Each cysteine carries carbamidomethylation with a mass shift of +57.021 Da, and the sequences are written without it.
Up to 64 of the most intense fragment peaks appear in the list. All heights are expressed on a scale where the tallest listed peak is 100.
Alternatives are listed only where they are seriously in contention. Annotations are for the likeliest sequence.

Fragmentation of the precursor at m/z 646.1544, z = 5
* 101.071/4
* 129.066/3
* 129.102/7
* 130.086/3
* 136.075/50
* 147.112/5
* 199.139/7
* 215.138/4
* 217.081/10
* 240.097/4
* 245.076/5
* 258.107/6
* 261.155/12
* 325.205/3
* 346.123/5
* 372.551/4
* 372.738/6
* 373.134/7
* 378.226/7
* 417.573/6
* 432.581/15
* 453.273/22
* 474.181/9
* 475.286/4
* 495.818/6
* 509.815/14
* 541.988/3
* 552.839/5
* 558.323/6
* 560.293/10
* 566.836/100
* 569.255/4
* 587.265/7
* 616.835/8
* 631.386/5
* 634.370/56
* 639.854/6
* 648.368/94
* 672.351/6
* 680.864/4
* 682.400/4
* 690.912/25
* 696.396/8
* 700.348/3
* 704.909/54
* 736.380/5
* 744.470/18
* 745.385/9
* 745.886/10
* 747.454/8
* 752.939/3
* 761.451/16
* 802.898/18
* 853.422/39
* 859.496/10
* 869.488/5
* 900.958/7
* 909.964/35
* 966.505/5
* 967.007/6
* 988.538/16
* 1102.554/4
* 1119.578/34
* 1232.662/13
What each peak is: y1 at 147.112, y2 at 261.155, y4 at 475.286, y5 at 631.386, y6 at 744.470, y6(2+) at 372.738, y7 at 859.496, y8 at 988.538, y9 at 1119.578, y9(2+) at 560.293, y10 at 1232.662, y10(2+) at 616.835, y11(2+) at 680.864, y12(2+) at 745.385, y13(2+) at 802.898, y14(2+) at 853.422, y15(2+) at 909.964, y16(2+) at 966.505, b8(2+) at 453.273, b9(2+) at 509.815, b10(2+) at 566.836, b10(3+) at 378.226, b11(2+) at 648.368, b11(3+) at 432.581, b12(2+) at 704.909, b13(2+) at 761.451, b15(2+) at 869.488, y1-H2O at 129.102, y1-NH3 at 130.086, y9-NH3 at 1102.554, y11-NH3(2+) at 672.351, y12-H2O(2+) at 736.380, y15-H2O(2+) at 900.958, b10-NH3(2+) at 558.323, b11-NH3(2+) at 639.854, b12-NH3(2+) at 696.396, b13-NH3(2+) at 752.939, int(LT) at 215.138, int(TD) at 217.081, int(EQ-H2O) at 240.097, int(DE) at 245.076, int(EQ) at 258.107, int(TDE) at 346.123, int(DEQ) at 373.134, int(TDEQ) at 474.181, imm. Q at 101.071, imm. Y at 136.075, y12(2+) 13C at 745.886, y16(2+) 13C at 967.007
Suggested sequence: RRKPAPAQLNYLLTDEQIMEDLRTLNK - very high, 99%
Monoisotopic mass: 3225.7292 Da; Precursor mass error: +2.0 ppm; Backbone bonds with an ion: 18 of 26; Source protein: Sin3 histone deacetylase corepressor complex component SDS3 (SUDS3, Q9H7L9); Residues: 199-225; Neutral mass: 3225.736 Da; Order taken from the database: R1-Q8, T24-L25

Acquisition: The analysed material came from Homo sapiens. Sample details: strain: HEK293; material: cells; method: SILAC labelling; fraction: 03. The digestion used trypsin. Tandem mass spectra were obtained by HCD.